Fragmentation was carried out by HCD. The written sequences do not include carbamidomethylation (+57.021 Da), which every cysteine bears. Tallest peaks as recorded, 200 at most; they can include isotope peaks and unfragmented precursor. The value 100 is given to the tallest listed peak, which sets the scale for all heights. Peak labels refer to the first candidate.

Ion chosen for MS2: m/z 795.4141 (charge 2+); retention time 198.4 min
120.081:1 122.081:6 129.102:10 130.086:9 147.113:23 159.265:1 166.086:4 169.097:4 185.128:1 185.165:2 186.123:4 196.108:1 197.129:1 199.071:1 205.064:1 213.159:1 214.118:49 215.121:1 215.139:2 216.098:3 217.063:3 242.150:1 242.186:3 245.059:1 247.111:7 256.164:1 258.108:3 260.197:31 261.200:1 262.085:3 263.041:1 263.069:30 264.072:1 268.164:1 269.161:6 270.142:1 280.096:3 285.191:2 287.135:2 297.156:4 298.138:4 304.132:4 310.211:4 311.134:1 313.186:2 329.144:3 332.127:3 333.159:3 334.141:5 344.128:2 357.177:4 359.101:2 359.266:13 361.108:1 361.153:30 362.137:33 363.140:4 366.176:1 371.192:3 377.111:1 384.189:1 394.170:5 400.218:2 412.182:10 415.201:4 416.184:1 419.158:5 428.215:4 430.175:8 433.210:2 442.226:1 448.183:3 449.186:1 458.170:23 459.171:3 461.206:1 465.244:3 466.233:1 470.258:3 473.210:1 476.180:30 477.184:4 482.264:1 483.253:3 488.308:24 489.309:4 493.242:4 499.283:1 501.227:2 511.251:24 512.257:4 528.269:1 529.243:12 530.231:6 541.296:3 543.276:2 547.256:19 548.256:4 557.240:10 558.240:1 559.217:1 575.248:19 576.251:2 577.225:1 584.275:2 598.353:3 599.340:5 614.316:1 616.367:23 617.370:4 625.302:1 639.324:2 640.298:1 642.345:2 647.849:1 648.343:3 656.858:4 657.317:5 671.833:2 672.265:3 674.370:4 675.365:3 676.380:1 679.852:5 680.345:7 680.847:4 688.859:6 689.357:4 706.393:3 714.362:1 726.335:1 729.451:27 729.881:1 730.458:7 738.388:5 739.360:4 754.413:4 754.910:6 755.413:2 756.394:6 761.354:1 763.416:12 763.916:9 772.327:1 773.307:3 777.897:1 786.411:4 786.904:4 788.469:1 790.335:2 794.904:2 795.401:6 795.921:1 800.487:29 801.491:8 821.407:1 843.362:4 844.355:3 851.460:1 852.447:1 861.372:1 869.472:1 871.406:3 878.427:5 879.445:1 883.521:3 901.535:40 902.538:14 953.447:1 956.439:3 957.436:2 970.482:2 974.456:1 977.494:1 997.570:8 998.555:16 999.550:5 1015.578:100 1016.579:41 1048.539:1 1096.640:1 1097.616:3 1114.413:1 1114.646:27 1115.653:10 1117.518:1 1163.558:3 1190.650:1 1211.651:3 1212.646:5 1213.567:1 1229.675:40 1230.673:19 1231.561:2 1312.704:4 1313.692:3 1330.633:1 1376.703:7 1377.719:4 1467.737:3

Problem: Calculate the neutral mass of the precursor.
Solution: The neutral mass is 1588.814 Da, from (m/z − 1.00728) × 2.

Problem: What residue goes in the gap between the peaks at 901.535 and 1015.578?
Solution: The interval measures 114.043 and matches asparagine (N), residue mass 114.043.

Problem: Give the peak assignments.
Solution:
- 147.113: y1
- 260.197: y2
- 359.266: y3
- 488.308: y4
- 616.367: y5
- 729.451: y6
- 800.487: y7
- 901.535: y8
- 1015.578: y9
- 1114.646: y10
- 1229.675: y11
- 1376.703: y12
- 688.859: y12 2+
- 738.388: y13 2+
- 214.118: b3
- 361.153: b4
- 476.180: b5
- 575.248: b6
- 790.335: b8
- 861.372: b9
- 974.456: b10
- 1231.561: b12
- 1330.633: b13
- 129.102: y1-H2O
- 130.086: y1-NH3
- 242.186: y2-H2O
- 598.353: y5-H2O
- 599.340: y5-NH3
- 883.521: y8-H2O
- 997.570: y9-H2O
- 998.555: y9-NH3
- 499.283: y9-H2O 2+
- 1096.640: y10-H2O
- 1097.616: y10-NH3
- 1211.651: y11-H2O
- 1212.646: y11-NH3
- 1312.704: y12-CH4SO
- 656.858: y12-CH4SO 2+
- 679.852: y12-H2O 2+
- 680.345: y12-NH3 2+
- 706.393: y13-CH4SO 2+
- 729.881: y13-NH3 2+
- 196.108: b3-H2O
- 297.156: b4-CH4SO
- 412.182: b5-CH4SO
- 458.170: b5-H2O
- 511.251: b6-CH4SO
- 557.240: b6-H2O
- 672.265: b7-NH3
- 772.327: b8-H2O
- 773.307: b8-NH3
- 843.362: b9-H2O
- 186.123: a3
- 333.159: a4
- 448.183: a5
- 547.256: a6
- 763.416: prec-CH4SO 2+
- 786.411: prec-H2O 2+
- 786.904: prec-NH3 2+
- 185.128: int AL
- 185.165: int VL-CO
- 213.159: int VL
- 216.098: int NT
- 242.150: int LQ
- 247.111: int VM[Oxidation]
- 258.108: int QE
- 263.069: int M[Oxidation]D
- 287.135: int NTA
- 304.132: int GVM[Oxidation]
- 313.186: int ALQ
- 329.144: int DVN
- 357.177: int QEV
- 362.137: int VM[Oxidation]D
- 371.192: int LQE
- 400.218: int NTAL
- 419.158: int GVM[Oxidation]D
- 442.226: int ALQE
- 461.206: int VM[Oxidation]DV
- 470.258: int LQEV
- 215.121: b3 iso1
- 261.200: y2 iso1
- 264.072: int M[Oxidation]D iso1
- 363.140: int VM[Oxidation]D iso1
- 449.186: a5 iso1
- 459.171: b5-H2O iso1
- 477.184: b5 iso1
- 489.309: y4 iso1
- 512.257: b6-CH4SO iso1
- 548.256: a6 iso1
- 558.240: b6-H2O iso1
- 576.251: b6 iso1
- 617.370: y5 iso1
- 680.847: y12-NH3 2+ iso1
- 689.357: y12 2+ iso1
- 730.458: y6 iso1
- 763.916: prec-CH4SO 2+ iso1
- 801.491: y7 iso1
- 902.538: y8 iso1
- 999.550: y9-NH3 iso1
- 1016.579: y9 iso1
- 1115.653: y10 iso1
- 1230.673: y11 iso1
- 1377.719: y12 iso1

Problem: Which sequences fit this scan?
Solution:
1) GGVM[Oxidation]DVNTALQEVLK (secure, 99%)

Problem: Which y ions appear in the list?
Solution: y1, y2, y3, y4, y5, y6, y7, y8, y9, y10, y11, y12 and y13.

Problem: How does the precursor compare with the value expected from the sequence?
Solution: Theoretical m/z 795.4138; mass error +0.4 ppm.

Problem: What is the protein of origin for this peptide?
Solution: Small ribosomal subunit protein eS12 (RPS12, P25398), residues 9 to 23.

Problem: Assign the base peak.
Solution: The annotation at m/z 1015.578 is y9, which stands for the last 9 residues (NTALQEVLK), charge 1+.